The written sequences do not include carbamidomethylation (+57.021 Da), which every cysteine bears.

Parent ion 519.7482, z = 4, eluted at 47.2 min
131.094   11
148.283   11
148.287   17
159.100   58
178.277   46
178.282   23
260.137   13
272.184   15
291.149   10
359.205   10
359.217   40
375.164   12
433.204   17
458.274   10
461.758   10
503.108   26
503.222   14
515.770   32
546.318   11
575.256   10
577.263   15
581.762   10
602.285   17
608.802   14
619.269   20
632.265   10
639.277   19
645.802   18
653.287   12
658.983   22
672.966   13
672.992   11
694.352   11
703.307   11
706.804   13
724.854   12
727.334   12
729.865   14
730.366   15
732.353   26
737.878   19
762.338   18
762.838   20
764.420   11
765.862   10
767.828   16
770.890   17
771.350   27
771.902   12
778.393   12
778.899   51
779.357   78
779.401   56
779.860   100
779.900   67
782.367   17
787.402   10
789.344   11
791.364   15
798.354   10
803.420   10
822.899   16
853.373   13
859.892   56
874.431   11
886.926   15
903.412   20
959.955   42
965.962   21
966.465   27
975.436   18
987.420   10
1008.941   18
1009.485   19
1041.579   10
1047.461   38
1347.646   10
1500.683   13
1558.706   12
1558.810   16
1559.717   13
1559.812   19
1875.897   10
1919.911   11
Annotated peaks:
803.420: y6
159.100: z1
272.184: z2
359.217: z3
787.402: z6
874.431: z7
515.770: z8^2+
608.802: z10^2+
729.865: z12^2+
822.899: z14^2+
886.926: z15^2+
965.962: z17^2+
433.204: c4
619.269: c6
732.353: c7
1047.461: c10
602.285: c11^2+
645.802: c12^2+
727.334: c13^2+
791.364: c14^2+
859.892: c15^2+
903.412: c16^2+
959.955: c17^2+
730.366: z12^2+ 13C
966.465: z17^2+ 13C
Top candidate: EGTQADIEADRSYQHSLR
Estimated probability: 0.99
Alternatives: none found
Calculated mass: 2074.9668 Da; Mass error: -1.5 ppm; Matched intensity: 34%; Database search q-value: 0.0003; Observed mass: 2074.964 Da; Residues whose order the peaks leave open: G2-T3, A5-D6, A9-D10

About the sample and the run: The sample under study is from Mus musculus. The sample: material: hippocampal synaptosomes; treatment: DSSO cross-linking. The peptides come from proteins digested with trypsin. Note that the data were acquired on LTQ Orbitrap with ETD fragmentation.